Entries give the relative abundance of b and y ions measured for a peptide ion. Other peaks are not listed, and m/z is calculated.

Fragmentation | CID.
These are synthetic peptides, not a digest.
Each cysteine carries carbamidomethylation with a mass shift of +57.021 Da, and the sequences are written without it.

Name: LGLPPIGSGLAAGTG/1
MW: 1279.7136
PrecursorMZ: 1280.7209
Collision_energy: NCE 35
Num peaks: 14
591.386 1 b(6)
648.408 2 b(7)
690.342 4 y(9)
735.440 5 b(8)
792.461 2 b(9)
900.479 2 y(11)
905.545 10 b(10)
976.583 15 b(11)
997.531 100 y(12)
1047.620 23 b(12)
1104.641 7 b(13)
1110.615 7 y(13)
1167.637 2 y(14)
1205.689 12 b(14)

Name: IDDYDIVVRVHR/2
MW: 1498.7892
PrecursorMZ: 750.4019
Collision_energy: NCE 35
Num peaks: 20
312.178 1 y(2)
344.145 2 b(3)
411.246 3 y(3)
439.788 45 y(7) 2+
497.301 2 y(8) 2+
507.209 3 b(4)
567.347 2 y(4)
578.833 69 y(9) 2+
622.235 4 b(5)
636.346 100 y(10) 2+
663.346 2 b(11) 2+
666.416 1 y(5)
693.860 2 y(11) 2+
735.320 2 b(6)
765.484 1 y(6)
878.568 2 y(7)
933.456 1 b(8)
1089.557 3 b(9)
1188.626 2 b(10)
1325.685 17 b(11)

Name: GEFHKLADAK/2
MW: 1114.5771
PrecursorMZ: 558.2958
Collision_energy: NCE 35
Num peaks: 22
187.071 2 b(2)
218.150 46 y(2)
300.150 1 b(5) 2+
323.200 1 y(6) 2+
333.177 4 y(3)
334.140 1 b(3)
392.211 14 b(7) 2+
404.214 6 y(4)
449.725 10 b(8) 2+
465.264 71 y(8) 2+
471.199 15 b(4)
485.243 8 b(9) 2+
517.298 18 y(5)
529.785 8 y(9) 2+
599.294 11 b(5)
645.393 22 y(6)
712.378 17 b(6)
782.452 12 y(7)
783.415 13 b(7)
898.442 100 b(8)
929.520 3 y(8)
969.479 14 b(9)